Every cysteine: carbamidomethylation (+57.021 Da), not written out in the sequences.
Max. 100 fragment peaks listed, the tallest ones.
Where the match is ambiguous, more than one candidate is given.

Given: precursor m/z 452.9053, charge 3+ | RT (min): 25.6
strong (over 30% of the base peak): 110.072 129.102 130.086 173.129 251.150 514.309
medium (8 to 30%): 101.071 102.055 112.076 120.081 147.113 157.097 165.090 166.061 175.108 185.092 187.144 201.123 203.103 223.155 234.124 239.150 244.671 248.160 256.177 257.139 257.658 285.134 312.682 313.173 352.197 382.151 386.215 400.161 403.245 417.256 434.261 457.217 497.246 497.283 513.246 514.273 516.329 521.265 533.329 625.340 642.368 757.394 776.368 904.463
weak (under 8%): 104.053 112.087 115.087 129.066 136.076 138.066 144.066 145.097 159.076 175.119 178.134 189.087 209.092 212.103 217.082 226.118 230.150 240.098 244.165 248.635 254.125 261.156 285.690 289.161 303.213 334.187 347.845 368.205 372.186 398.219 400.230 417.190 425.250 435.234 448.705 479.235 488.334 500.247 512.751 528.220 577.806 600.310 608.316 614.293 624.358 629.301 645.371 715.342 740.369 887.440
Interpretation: TTLHFDQPNRK
Probability correct: 99%
Runners-up: none close
Chemical formula: C59H93N19O18
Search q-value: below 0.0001
Source protein: RAB11-binding protein RELCH (Relch, Q148V7)
Location: 474-484
Taxon: Mus musculus
Order not fixed by the main ion series: none
Assignments: imm(Q) at 101.071 | imm(H) at 110.072 | imm(R-NH3) at 112.087 | imm(F) at 120.081 | y1-H2O at 129.102 | y1-NH3 at 130.086 | y1 at 147.113 | a2 at 175.108 | b2-H2O at 185.092 | b2 at 203.103 | internal PN at 212.103 | internal LH-CO at 223.155 | internal QP at 226.118 | internal LH at 251.150 | internal HF-CO at 257.139 | y4++ at 257.658 | internal HF at 285.134 | y2 at 303.213 | y5-NH3++ at 313.173 | internal TLH-H2O at 334.187 | y8+++ at 347.845 | internal TLH at 352.197 | internal PNR at 368.205 | internal LHF at 398.219 | internal HFD at 400.161 | y3-NH3 at 400.230 | y3 at 417.256 | b4-H2O at 435.234 | y4-NH3 at 497.283 | y8-NH3++ at 512.751 | internal LHFD at 513.246 | y4 at 514.309 | y8++ at 521.265 | internal HFDQ at 528.220 | y9++ at 577.806 | b5 at 600.310 | y5-NH3 at 625.340 | y5 at 642.368 | b6 at 715.342 | y6-NH3 at 740.369 | y6 at 757.394 | y7-NH3 at 887.440 | y7 at 904.463

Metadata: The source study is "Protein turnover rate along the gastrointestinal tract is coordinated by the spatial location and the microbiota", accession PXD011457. The sample under study is from Mus musculus. Protease: trypsin. Precursor fragmentation: HCD.